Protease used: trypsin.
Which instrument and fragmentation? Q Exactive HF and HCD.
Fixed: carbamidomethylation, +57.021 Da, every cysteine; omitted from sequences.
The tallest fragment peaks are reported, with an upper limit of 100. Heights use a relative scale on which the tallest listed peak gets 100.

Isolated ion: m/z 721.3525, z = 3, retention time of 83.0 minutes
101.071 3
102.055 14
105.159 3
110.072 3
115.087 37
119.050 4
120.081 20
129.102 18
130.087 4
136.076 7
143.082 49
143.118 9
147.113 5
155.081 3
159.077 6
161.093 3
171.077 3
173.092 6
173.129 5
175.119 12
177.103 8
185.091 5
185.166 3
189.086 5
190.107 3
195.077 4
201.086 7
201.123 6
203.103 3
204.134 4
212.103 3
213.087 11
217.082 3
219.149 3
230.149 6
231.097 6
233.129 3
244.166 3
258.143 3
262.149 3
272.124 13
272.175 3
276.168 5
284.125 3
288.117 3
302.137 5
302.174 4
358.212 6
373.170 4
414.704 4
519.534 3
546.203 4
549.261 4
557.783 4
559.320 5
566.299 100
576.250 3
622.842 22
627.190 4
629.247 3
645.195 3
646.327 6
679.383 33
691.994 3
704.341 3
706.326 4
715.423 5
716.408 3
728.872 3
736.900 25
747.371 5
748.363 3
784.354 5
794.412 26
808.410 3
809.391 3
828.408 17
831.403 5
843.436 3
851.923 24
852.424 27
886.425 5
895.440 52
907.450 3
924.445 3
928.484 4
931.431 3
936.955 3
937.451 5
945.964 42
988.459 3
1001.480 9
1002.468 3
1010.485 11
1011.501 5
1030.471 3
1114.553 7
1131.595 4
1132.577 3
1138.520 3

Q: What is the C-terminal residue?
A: R, that is, arginine.

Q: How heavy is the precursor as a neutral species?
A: The m/z less the proton mass (1.00728), all multiplied by 3, is 2161.036 Da.

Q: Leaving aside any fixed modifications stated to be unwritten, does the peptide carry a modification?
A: Negative.

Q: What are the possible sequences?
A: AAETSDDDLIPFGDRPTVSR
Confidence: very high, 99%

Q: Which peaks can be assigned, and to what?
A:
566.299	y10++
895.440	y16++
143.082	b2+
945.964	y17++
115.087	a2+
679.383	y12++
852.424	y15++ 13C
794.412	y14++
736.900	y13++
851.923	y15++
622.842	y11++
120.081	F immonium
102.055	E immonium
272.124	b3+
175.119	y1+
213.087	ET-H2O internal
1010.485	y18++
1001.480	y18-H2O++
201.086	AE internal
231.097	ET internal
201.123	TV internal
358.212	y6++
173.092	AE-CO internal
559.320	y5+
937.451	y17-NH3++
302.137	AET internal
189.086	TS internal
715.423	y6+
173.129	TV-CO internal
557.783	y10-NH3++
1131.595	y10+
373.170	b4+
284.125	AET-H2O internal
936.955	y17-H2O++
171.077	TS-H2O internal
262.149	y2+
203.103	ET-CO internal
161.093	TS-CO internal

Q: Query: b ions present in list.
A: b2, b3 and b4.

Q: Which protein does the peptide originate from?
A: Roquin-1 (RC3H1, Q5TC82), residues 859 to 878.